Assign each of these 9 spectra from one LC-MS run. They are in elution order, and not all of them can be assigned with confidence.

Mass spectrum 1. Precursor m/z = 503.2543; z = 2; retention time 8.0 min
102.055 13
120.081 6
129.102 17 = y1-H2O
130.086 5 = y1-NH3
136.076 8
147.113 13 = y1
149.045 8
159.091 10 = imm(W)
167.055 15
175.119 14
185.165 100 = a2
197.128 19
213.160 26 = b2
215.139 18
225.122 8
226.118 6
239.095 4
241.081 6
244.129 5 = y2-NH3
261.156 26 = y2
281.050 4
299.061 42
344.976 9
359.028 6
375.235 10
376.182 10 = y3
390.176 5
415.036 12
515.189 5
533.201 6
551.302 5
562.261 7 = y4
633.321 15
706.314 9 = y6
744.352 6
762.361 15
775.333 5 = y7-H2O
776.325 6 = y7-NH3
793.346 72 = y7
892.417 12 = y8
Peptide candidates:
#1 IVSGSWDNK (99%)
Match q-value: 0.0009

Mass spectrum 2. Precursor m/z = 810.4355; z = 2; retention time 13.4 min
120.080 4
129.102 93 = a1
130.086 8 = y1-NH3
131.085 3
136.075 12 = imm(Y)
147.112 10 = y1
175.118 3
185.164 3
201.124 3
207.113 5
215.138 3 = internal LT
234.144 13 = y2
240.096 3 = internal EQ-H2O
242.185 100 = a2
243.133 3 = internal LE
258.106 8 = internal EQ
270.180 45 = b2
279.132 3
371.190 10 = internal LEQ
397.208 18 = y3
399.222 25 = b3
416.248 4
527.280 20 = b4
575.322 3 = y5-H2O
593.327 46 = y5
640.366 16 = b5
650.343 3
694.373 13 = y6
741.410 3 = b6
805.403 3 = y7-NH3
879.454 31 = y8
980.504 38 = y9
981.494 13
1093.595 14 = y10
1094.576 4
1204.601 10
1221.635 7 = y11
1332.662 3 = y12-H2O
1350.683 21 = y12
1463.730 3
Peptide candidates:
#1 (cam)-VLEQLTGQTPVYSK (65%)

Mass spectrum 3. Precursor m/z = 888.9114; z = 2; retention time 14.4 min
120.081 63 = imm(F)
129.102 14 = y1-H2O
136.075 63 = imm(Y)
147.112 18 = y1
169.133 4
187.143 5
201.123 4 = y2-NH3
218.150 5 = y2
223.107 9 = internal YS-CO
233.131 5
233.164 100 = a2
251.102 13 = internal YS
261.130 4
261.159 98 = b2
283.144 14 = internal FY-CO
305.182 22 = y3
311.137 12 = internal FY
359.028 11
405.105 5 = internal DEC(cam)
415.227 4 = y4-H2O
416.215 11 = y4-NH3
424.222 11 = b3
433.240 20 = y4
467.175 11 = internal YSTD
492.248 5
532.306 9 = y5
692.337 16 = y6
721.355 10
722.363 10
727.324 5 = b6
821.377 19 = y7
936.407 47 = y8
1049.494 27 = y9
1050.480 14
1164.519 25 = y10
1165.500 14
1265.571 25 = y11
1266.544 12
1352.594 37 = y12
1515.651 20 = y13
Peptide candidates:
#1 IFYSTDIDEC(cam)VQSAK via the M+1 peak (99%)
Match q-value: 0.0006

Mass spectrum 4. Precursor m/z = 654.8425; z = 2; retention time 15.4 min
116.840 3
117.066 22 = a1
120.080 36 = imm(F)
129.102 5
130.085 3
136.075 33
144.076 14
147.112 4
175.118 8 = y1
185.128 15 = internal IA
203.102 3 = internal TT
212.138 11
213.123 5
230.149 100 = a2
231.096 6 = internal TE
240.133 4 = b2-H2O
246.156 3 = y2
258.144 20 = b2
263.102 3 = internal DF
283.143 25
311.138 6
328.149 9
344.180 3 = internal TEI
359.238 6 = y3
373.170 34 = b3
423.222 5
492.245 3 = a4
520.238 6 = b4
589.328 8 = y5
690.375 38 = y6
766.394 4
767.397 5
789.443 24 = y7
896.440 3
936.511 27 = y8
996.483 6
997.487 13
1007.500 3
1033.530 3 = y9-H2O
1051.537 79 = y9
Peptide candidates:
#1 (cam)-SIDFVTTEIAR (60%)

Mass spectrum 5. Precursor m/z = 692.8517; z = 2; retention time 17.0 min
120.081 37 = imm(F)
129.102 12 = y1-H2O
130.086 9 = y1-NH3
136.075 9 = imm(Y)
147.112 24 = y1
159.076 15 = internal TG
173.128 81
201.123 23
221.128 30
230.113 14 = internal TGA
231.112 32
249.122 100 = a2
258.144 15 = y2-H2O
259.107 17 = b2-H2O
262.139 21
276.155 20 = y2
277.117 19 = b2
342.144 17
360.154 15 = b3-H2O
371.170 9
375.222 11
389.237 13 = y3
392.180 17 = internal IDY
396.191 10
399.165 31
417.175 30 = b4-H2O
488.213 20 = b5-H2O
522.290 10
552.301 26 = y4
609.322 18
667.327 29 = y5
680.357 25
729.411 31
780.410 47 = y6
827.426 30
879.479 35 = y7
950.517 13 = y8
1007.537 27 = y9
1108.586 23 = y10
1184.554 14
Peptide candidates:
#1 Q(deam)FTGAVIDYIEK (99%)
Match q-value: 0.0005

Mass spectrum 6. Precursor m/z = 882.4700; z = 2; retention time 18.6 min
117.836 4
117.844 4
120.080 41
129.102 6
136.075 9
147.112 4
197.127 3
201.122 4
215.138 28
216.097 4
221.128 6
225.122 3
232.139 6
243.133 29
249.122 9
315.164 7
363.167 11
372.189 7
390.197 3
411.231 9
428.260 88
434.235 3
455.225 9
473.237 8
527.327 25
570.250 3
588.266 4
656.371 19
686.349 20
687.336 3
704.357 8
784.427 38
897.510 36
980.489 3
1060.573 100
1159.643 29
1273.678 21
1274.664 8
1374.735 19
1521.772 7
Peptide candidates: unidentified

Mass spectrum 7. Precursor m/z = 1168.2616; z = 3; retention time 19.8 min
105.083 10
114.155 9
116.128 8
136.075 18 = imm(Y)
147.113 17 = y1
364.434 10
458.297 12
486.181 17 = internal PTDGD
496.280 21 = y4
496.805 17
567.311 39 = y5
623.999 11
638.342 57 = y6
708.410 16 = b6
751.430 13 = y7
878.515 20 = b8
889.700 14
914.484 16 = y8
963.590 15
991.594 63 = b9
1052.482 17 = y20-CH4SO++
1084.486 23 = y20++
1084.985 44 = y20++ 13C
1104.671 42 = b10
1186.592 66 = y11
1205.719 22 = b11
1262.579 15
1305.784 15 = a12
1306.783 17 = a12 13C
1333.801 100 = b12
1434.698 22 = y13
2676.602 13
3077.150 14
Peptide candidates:
#1 INNRPIIGILTQPTDGDM(ox)TTFGSQYIAASYVK via the M+2 peak (90%)
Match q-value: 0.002

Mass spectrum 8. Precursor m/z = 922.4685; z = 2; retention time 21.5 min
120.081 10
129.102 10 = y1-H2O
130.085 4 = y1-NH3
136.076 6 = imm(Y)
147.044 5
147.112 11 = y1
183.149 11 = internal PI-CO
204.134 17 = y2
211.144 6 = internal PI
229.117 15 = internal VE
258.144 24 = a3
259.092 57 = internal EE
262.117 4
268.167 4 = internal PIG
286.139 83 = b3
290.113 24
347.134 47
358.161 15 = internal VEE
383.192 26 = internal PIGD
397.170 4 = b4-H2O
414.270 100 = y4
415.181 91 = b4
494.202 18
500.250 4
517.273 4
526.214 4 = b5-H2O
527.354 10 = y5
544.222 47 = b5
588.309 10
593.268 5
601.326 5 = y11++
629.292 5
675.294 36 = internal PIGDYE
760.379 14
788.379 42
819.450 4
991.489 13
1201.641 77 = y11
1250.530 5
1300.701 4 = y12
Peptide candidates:
#1 (fo)-SAVEEVPIGDYEIPLGK (80%)
#2 S(fo)AVEEVPIGDYEIPLGK (10%)
Positional isomers that this scan does not fully resolve.

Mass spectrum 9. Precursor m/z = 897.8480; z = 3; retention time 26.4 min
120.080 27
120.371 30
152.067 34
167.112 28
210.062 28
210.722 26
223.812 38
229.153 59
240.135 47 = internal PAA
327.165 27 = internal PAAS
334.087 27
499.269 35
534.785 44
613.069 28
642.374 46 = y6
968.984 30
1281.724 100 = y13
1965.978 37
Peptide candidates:
#1 LGPM(ox)DLLLAGAVAGIPAASLVTPADVIK via the M+2 peak (60%)

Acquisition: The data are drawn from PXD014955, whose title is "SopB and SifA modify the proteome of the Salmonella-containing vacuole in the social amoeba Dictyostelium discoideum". Species listed for the study: Dictyostelium discoideum and Salmonella enterica subsp. enterica serovar Typhimurium str. 14028S. For digestion, trypsin was used. Peptides were fragmented with HCD and the spectra were recorded on Q Exactive.